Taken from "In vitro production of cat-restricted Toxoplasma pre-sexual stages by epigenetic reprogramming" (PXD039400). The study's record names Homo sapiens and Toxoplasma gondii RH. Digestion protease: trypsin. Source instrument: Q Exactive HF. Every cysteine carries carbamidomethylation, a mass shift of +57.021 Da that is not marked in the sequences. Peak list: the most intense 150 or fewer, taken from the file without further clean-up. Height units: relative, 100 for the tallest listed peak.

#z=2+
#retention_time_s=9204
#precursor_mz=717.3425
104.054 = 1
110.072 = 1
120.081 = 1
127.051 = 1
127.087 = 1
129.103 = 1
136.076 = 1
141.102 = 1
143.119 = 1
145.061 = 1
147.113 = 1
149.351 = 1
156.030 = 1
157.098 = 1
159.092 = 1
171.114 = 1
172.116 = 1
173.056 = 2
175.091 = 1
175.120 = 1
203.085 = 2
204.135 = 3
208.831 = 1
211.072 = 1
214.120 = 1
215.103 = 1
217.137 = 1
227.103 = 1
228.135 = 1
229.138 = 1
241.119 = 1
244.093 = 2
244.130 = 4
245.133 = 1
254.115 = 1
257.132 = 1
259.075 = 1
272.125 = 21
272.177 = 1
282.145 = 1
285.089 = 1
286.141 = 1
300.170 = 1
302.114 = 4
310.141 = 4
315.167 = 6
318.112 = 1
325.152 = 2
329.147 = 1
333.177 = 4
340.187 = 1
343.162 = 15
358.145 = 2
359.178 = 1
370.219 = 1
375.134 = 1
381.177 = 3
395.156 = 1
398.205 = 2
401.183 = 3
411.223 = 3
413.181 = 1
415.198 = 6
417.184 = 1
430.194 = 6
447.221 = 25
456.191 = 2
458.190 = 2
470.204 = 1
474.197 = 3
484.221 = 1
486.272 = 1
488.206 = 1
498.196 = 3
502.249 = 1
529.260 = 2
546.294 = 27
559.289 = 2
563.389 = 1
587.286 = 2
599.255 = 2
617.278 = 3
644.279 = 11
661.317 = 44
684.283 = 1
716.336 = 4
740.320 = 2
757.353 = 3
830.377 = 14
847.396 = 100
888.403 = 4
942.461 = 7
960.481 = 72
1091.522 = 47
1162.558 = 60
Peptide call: DGVAMLWDVNEGK, near certain
Modifications: none | Bonds covered: 11 of 12 | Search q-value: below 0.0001 | Residues whose order the peaks leave open: D1-G2
Explained peaks: 847.396 y7, 960.481 y8, 1162.558 y10, 1091.522 y9, 661.317 y6, 546.294 y5, 447.221 y4, 272.125 b3, 343.162 b4, 830.377 y7-NH3, 942.461 y8-H2O, 430.194 y4-NH3, 415.198 y7-H2O++, 315.167 y3-H2O, 302.114 internal-WD, 333.177 y3, 244.130 a3, 204.135 y2, 401.183 internal-WDV, 203.085 internal-AM, 458.190 internal-DVNE, 587.286 b6, 173.056 b2, 244.093 internal-NE, 559.289 a6, 325.152 b4-H2O, 529.260 y5-NH3, 456.191 b5-H2O, 300.170 internal-LW, 329.147 internal-DVN, 175.091 internal-AM-CO, 228.135 internal-GVA, 217.137 internal-ML-CO, 159.092 immonium W, 245.133 internal-ML, 129.103 y1-H2O, 502.249 internal-AMLW, 254.115 b3-H2O, 272.177 internal-LW-CO, 214.120 internal-VN, 359.178 internal-GVAM, 147.113 y1, 229.138 internal-GVA M+1, 171.114 internal-VA, 145.061 a2, 157.098 internal-GV, 215.103 internal-DV, 143.119 internal-VA-CO, 104.054 immonium M